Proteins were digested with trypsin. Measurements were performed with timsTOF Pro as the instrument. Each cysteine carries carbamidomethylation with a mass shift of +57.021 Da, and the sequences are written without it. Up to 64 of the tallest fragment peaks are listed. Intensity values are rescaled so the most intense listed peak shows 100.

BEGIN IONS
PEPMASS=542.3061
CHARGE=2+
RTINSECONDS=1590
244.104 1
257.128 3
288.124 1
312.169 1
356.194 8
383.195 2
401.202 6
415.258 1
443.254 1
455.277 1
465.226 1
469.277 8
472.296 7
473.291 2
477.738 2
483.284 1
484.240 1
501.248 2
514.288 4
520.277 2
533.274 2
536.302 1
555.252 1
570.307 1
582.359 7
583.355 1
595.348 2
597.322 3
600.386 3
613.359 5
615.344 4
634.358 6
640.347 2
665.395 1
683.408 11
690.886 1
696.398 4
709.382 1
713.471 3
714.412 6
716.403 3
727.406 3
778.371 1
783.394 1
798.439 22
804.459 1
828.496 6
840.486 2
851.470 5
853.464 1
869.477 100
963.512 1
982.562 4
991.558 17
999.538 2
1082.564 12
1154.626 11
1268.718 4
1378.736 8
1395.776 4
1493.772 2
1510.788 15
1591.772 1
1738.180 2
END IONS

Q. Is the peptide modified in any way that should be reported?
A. None to report.

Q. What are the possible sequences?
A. {"TIADTIIVTH": "high"}

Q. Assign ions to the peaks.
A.
257.128: y2
356.194: y3
469.277: y4
582.359: y5
683.408: y6
798.439: y7
869.477: y8
982.562: y9
401.202: b4
615.344: b6
665.395: y6-H2O
851.470: y8-H2O
383.195: b4-H2O
484.240: b5-H2O
597.322: b6-H2O
443.254: internal DTII

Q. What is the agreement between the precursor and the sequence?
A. Against the calculated m/z of 542.3059, the error is +0.4 ppm.

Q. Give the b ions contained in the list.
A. b4 and b6.

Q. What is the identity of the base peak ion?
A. m/z 869.477, ion y8, the last 8 residues (ADTIIVTH), charge 1+.